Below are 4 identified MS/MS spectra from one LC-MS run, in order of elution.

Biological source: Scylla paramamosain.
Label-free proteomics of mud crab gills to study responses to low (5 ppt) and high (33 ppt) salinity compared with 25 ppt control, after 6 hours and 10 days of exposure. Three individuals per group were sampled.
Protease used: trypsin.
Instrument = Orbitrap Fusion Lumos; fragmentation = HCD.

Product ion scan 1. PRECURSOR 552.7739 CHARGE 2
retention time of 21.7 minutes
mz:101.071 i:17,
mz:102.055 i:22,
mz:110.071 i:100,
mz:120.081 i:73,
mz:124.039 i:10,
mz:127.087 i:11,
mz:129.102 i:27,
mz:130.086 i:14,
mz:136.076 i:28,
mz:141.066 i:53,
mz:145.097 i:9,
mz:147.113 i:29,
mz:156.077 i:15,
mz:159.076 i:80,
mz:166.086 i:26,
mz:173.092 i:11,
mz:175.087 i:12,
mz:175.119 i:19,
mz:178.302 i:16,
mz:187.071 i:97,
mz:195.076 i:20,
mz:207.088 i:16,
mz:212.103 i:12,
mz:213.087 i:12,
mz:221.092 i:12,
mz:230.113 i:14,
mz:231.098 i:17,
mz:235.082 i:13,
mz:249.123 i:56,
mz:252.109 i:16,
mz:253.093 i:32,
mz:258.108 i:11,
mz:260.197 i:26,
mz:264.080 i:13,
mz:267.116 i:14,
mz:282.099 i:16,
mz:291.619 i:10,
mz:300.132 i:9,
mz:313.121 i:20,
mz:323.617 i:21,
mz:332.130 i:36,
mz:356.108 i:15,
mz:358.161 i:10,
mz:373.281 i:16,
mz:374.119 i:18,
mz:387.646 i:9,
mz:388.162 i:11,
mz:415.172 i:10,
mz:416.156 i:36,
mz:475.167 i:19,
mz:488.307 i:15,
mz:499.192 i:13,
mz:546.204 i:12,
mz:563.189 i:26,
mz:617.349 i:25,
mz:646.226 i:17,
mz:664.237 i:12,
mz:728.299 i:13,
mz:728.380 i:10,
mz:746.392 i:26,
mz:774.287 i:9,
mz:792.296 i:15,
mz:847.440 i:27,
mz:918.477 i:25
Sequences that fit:
* GEATEEDLLK (99%)
Molecular formula: C46H77N11O20
Precursor error: -1.3 ppm
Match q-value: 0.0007
From protein: EF-hand domain-containing protein (O3P69_014047, A0AAW0SU72)
Organism: Scylla paramamosain
Annotation:
mz:101.071 i:17 ann:n/a,
mz:102.055 i:22 ann:immonium E,
mz:110.071 i:100 ann:n/a,
mz:120.081 i:73 ann:n/a,
mz:124.039 i:10 ann:n/a,
mz:127.087 i:11 ann:n/a,
mz:129.102 i:27 ann:y1-H2O,
mz:130.086 i:14 ann:y1-NH3,
mz:136.076 i:28 ann:n/a,
mz:141.066 i:53 ann:n/a,
mz:145.097 i:9 ann:n/a,
mz:147.113 i:29 ann:y1,
mz:156.077 i:15 ann:n/a,
mz:159.076 i:80 ann:a2,
mz:166.086 i:26 ann:n/a,
mz:173.092 i:11 ann:n/a,
mz:175.087 i:12 ann:n/a,
mz:175.119 i:19 ann:n/a,
mz:178.302 i:16 ann:n/a,
mz:187.071 i:97 ann:b2,
mz:195.076 i:20 ann:n/a,
mz:207.088 i:16 ann:n/a,
mz:212.103 i:12 ann:n/a,
mz:213.087 i:12 ann:n/a,
mz:221.092 i:12 ann:n/a,
mz:230.113 i:14 ann:a3,
mz:231.098 i:17 ann:n/a,
mz:235.082 i:13 ann:n/a,
mz:249.123 i:56 ann:n/a,
mz:252.109 i:16 ann:n/a,
mz:253.093 i:32 ann:n/a,
mz:258.108 i:11 ann:b3,
mz:260.197 i:26 ann:y2,
mz:264.080 i:13 ann:n/a,
mz:267.116 i:14 ann:n/a,
mz:282.099 i:16 ann:n/a,
mz:291.619 i:10 ann:n/a,
mz:300.132 i:9 ann:n/a,
mz:313.121 i:20 ann:n/a,
mz:323.617 i:21 ann:n/a,
mz:332.130 i:36 ann:n/a,
mz:356.108 i:15 ann:int. EED-H2O,
mz:358.161 i:10 ann:int. EDL,
mz:373.281 i:16 ann:y3,
mz:374.119 i:18 ann:int. EED,
mz:387.646 i:9 ann:n/a,
mz:388.162 i:11 ann:n/a,
mz:415.172 i:10 ann:n/a,
mz:416.156 i:36 ann:n/a,
mz:475.167 i:19 ann:int. TEED,
mz:488.307 i:15 ann:y4,
mz:499.192 i:13 ann:n/a,
mz:546.204 i:12 ann:n/a,
mz:563.189 i:26 ann:n/a,
mz:617.349 i:25 ann:y5,
mz:646.226 i:17 ann:n/a,
mz:664.237 i:12 ann:n/a,
mz:728.299 i:13 ann:n/a,
mz:728.380 i:10 ann:y6-H2O,
mz:746.392 i:26 ann:y6,
mz:774.287 i:9 ann:n/a,
mz:792.296 i:15 ann:n/a,
mz:847.440 i:27 ann:y7,
mz:918.477 i:25 ann:y8

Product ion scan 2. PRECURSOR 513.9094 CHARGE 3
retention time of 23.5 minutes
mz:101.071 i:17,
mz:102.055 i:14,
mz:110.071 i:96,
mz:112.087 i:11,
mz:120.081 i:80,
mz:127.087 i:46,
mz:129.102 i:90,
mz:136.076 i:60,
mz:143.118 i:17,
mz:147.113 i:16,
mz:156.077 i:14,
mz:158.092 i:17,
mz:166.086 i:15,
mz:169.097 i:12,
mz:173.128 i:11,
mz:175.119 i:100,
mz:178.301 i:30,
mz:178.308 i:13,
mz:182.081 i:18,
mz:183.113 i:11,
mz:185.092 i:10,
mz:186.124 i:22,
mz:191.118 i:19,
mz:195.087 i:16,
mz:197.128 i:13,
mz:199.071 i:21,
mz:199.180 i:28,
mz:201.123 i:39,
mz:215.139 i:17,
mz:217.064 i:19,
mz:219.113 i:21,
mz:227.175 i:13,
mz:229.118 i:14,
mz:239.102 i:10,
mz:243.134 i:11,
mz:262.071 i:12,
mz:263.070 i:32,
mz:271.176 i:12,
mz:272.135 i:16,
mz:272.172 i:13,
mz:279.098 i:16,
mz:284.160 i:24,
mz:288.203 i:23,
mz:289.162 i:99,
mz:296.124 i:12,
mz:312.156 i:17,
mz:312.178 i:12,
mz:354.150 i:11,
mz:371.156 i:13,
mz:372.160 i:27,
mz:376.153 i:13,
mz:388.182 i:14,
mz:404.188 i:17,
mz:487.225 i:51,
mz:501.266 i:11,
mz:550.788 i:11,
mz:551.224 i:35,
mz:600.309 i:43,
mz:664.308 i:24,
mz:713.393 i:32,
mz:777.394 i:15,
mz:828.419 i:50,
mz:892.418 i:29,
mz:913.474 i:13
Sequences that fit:
* M(ox)DLSGKDLLM(ox)DNR (99%)
Molecular formula: C61H106N18O24S2
Precursor error: -0.3 ppm
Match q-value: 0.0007
From protein: CREG-like beta-barrel domain-containing protein (O3P69_000307, A0AAW0UWT1)
Organism: Scylla paramamosain
Annotation:
mz:101.071 i:17 ann:n/a,
mz:102.055 i:14 ann:n/a,
mz:110.071 i:96 ann:n/a,
mz:112.087 i:11 ann:immonium R-NH3,
mz:120.081 i:80 ann:n/a,
mz:127.087 i:46 ann:n/a,
mz:129.102 i:90 ann:n/a,
mz:136.076 i:60 ann:n/a,
mz:143.118 i:17 ann:n/a,
mz:147.113 i:16 ann:n/a,
mz:156.077 i:14 ann:n/a,
mz:158.092 i:17 ann:y1-NH3,
mz:166.086 i:15 ann:n/a,
mz:169.097 i:12 ann:n/a,
mz:173.128 i:11 ann:n/a,
mz:175.119 i:100 ann:y1,
mz:178.301 i:30 ann:n/a,
mz:178.308 i:13 ann:n/a,
mz:182.081 i:18 ann:n/a,
mz:183.113 i:11 ann:n/a,
mz:185.092 i:10 ann:n/a,
mz:186.124 i:22 ann:n/a,
mz:191.118 i:19 ann:n/a,
mz:195.087 i:16 ann:n/a,
mz:197.128 i:13 ann:n/a,
mz:199.071 i:21 ann:b2-CH4SO,
mz:199.180 i:28 ann:n/a,
mz:201.123 i:39 ann:n/a,
mz:215.139 i:17 ann:n/a,
mz:217.064 i:19 ann:n/a,
mz:219.113 i:21 ann:n/a,
mz:227.175 i:13 ann:n/a,
mz:229.118 i:14 ann:n/a,
mz:239.102 i:10 ann:n/a,
mz:243.134 i:11 ann:n/a,
mz:262.071 i:12 ann:n/a,
mz:263.070 i:32 ann:b2,
mz:271.176 i:12 ann:n/a,
mz:272.135 i:16 ann:y2-NH3,
mz:272.172 i:13 ann:n/a,
mz:279.098 i:16 ann:n/a,
mz:284.160 i:24 ann:n/a,
mz:288.203 i:23 ann:n/a,
mz:289.162 i:99 ann:y2,
mz:296.124 i:12 ann:n/a,
mz:312.156 i:17 ann:b3-CH4SO,
mz:312.178 i:12 ann:n/a,
mz:354.150 i:11 ann:n/a,
mz:371.156 i:13 ann:n/a,
mz:372.160 i:27 ann:n/a,
mz:376.153 i:13 ann:b3,
mz:388.182 i:14 ann:int. SGKD,
mz:404.188 i:17 ann:y3,
mz:487.225 i:51 ann:y4-CH4SO,
mz:501.266 i:11 ann:n/a,
mz:550.788 i:11 ann:n/a,
mz:551.224 i:35 ann:y4,
mz:600.309 i:43 ann:y5-CH4SO,
mz:664.308 i:24 ann:y5,
mz:713.393 i:32 ann:y6-CH4SO,
mz:777.394 i:15 ann:y6,
mz:828.419 i:50 ann:y7-CH4SO,
mz:892.418 i:29 ann:y7,
mz:913.474 i:13 ann:n/a

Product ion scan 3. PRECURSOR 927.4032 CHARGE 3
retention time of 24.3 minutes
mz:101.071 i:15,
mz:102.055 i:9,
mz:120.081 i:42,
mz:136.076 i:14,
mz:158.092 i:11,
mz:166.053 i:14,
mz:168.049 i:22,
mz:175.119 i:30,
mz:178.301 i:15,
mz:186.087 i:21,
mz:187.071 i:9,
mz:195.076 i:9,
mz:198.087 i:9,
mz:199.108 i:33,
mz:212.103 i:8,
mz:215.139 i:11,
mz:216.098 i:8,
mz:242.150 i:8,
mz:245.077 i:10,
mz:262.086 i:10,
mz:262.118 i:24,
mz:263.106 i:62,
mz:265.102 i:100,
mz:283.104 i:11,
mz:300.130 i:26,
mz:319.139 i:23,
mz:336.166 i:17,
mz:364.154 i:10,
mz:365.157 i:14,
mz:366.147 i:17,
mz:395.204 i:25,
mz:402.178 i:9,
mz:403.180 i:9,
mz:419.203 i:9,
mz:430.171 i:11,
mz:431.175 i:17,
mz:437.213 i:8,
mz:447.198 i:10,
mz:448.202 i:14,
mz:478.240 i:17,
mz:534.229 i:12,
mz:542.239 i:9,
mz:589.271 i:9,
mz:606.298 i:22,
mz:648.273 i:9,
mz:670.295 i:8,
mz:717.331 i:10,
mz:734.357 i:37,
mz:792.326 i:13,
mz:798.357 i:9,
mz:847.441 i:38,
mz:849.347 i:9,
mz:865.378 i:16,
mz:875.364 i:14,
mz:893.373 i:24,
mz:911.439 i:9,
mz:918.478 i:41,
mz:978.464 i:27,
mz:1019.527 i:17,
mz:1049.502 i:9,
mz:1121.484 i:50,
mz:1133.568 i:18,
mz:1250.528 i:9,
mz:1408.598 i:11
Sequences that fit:
* FDRDNSGTIDEGEM(ox)NTALQQM(ox)GYR (99%)
Molecular formula: C112H174N34O45S2
Precursor error: +2.3 ppm
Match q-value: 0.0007
From protein: EF-hand domain-containing protein (O3P69_013043, A0AAW0TUB6)
Organism: Scylla paramamosain
Annotation:
mz:101.071 i:15 ann:immonium Q,
mz:102.055 i:9 ann:immonium E,
mz:120.081 i:42 ann:immonium F,
mz:136.076 i:14 ann:immonium Y,
mz:158.092 i:11 ann:y1-NH3,
mz:166.053 i:14 ann:n/a,
mz:168.049 i:22 ann:n/a,
mz:175.119 i:30 ann:y1,
mz:178.301 i:15 ann:n/a,
mz:186.087 i:21 ann:n/a,
mz:187.071 i:9 ann:n/a,
mz:195.076 i:9 ann:n/a,
mz:198.087 i:9 ann:n/a,
mz:199.108 i:33 ann:n/a,
mz:212.103 i:8 ann:n/a,
mz:215.139 i:11 ann:n/a,
mz:216.098 i:8 ann:n/a,
mz:242.150 i:8 ann:n/a,
mz:245.077 i:10 ann:n/a,
mz:262.086 i:10 ann:n/a,
mz:262.118 i:24 ann:n/a,
mz:263.106 i:62 ann:b2,
mz:265.102 i:100 ann:n/a,
mz:283.104 i:11 ann:n/a,
mz:300.130 i:26 ann:n/a,
mz:319.139 i:23 ann:n/a,
mz:336.166 i:17 ann:n/a,
mz:364.154 i:10 ann:n/a,
mz:365.157 i:14 ann:n/a,
mz:366.147 i:17 ann:n/a,
mz:395.204 i:25 ann:y3,
mz:402.178 i:9 ann:b3-NH3,
mz:403.180 i:9 ann:n/a,
mz:419.203 i:9 ann:b3,
mz:430.171 i:11 ann:n/a,
mz:431.175 i:17 ann:n/a,
mz:437.213 i:8 ann:n/a,
mz:447.198 i:10 ann:n/a,
mz:448.202 i:14 ann:n/a,
mz:478.240 i:17 ann:y4-CH4SO,
mz:534.229 i:12 ann:b4,
mz:542.239 i:9 ann:y4,
mz:589.271 i:9 ann:n/a,
mz:606.298 i:22 ann:y5-CH4SO,
mz:648.273 i:9 ann:b5,
mz:670.295 i:8 ann:y5,
mz:717.331 i:10 ann:n/a,
mz:734.357 i:37 ann:y6-CH4SO,
mz:792.326 i:13 ann:b7,
mz:798.357 i:9 ann:y6,
mz:847.441 i:38 ann:y7-CH4SO,
mz:849.347 i:9 ann:b15^2,
mz:865.378 i:16 ann:a8,
mz:875.364 i:14 ann:b8-H2O,
mz:893.373 i:24 ann:b8,
mz:911.439 i:9 ann:y7,
mz:918.478 i:41 ann:y8-CH4SO,
mz:978.464 i:27 ann:n/a,
mz:1019.527 i:17 ann:y9-CH4SO,
mz:1049.502 i:9 ann:n/a,
mz:1121.484 i:50 ann:b10,
mz:1133.568 i:18 ann:y10-CH4SO,
mz:1250.528 i:9 ann:b11,
mz:1408.598 i:11 ann:n/a

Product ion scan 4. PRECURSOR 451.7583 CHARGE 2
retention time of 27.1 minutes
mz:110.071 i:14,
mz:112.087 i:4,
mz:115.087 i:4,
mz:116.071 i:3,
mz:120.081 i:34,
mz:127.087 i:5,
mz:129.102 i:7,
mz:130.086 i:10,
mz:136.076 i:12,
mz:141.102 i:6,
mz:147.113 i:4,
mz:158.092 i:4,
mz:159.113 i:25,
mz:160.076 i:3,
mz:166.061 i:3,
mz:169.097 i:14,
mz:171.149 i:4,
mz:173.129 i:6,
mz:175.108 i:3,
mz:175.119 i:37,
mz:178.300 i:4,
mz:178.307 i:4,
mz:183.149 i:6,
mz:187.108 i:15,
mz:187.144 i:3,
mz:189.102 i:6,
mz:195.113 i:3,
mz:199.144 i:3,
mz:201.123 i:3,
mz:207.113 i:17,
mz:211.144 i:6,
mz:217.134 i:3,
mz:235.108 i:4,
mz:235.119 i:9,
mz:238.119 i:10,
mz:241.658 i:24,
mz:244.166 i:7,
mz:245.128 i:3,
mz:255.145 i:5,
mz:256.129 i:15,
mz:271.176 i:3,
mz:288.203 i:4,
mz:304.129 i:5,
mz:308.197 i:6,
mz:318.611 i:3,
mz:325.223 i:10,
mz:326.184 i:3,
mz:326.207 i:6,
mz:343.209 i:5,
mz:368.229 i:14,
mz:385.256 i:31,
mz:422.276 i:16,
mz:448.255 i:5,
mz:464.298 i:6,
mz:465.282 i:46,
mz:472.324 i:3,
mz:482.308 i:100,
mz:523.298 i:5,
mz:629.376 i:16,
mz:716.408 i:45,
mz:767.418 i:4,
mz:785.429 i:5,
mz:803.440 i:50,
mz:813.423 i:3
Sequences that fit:
* VSSFPPIR (99%)
Molecular formula: C42H67N11O11
Precursor error: -0.1 ppm
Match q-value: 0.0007
From protein: Uncharacterized protein (O3P69_006805, A0AAW0U1C5)
Organism: Scylla paramamosain
Annotation:
mz:110.071 i:14 ann:n/a,
mz:112.087 i:4 ann:immonium R-NH3,
mz:115.087 i:4 ann:n/a,
mz:116.071 i:3 ann:n/a,
mz:120.081 i:34 ann:immonium F,
mz:127.087 i:5 ann:n/a,
mz:129.102 i:7 ann:n/a,
mz:130.086 i:10 ann:n/a,
mz:136.076 i:12 ann:n/a,
mz:141.102 i:6 ann:n/a,
mz:147.113 i:4 ann:n/a,
mz:158.092 i:4 ann:y1-NH3,
mz:159.113 i:25 ann:a2,
mz:160.076 i:3 ann:n/a,
mz:166.061 i:3 ann:n/a,
mz:169.097 i:14 ann:b2-H2O,
mz:171.149 i:4 ann:n/a,
mz:173.129 i:6 ann:n/a,
mz:175.108 i:3 ann:n/a,
mz:175.119 i:37 ann:y1,
mz:178.300 i:4 ann:n/a,
mz:178.307 i:4 ann:n/a,
mz:183.149 i:6 ann:int. PI-CO,
mz:187.108 i:15 ann:b2,
mz:187.144 i:3 ann:n/a,
mz:189.102 i:6 ann:n/a,
mz:195.113 i:3 ann:int. PP,
mz:199.144 i:3 ann:n/a,
mz:201.123 i:3 ann:n/a,
mz:207.113 i:17 ann:int. SF-CO,
mz:211.144 i:6 ann:int. PI,
mz:217.134 i:3 ann:int. FP-CO,
mz:235.108 i:4 ann:int. SF,
mz:235.119 i:9 ann:n/a,
mz:238.119 i:10 ann:n/a,
mz:241.658 i:24 ann:y4^2,
mz:244.166 i:7 ann:n/a,
mz:245.128 i:3 ann:int. FP,
mz:255.145 i:5 ann:n/a,
mz:256.129 i:15 ann:b3-H2O,
mz:271.176 i:3 ann:y2-NH3,
mz:288.203 i:4 ann:y2,
mz:304.129 i:5 ann:n/a,
mz:308.197 i:6 ann:int. PPI,
mz:318.611 i:3 ann:n/a,
mz:325.223 i:10 ann:n/a,
mz:326.184 i:3 ann:n/a,
mz:326.207 i:6 ann:n/a,
mz:343.209 i:5 ann:n/a,
mz:368.229 i:14 ann:y3-NH3,
mz:385.256 i:31 ann:y3,
mz:422.276 i:16 ann:n/a,
mz:448.255 i:5 ann:n/a,
mz:464.298 i:6 ann:y4-H2O,
mz:465.282 i:46 ann:y4-NH3,
mz:472.324 i:3 ann:n/a,
mz:482.308 i:100 ann:y4,
mz:523.298 i:5 ann:n/a,
mz:629.376 i:16 ann:y5,
mz:716.408 i:45 ann:y6,
mz:767.418 i:4 ann:n/a,
mz:785.429 i:5 ann:y7-H2O,
mz:803.440 i:50 ann:y7,
mz:813.423 i:3 ann:n/a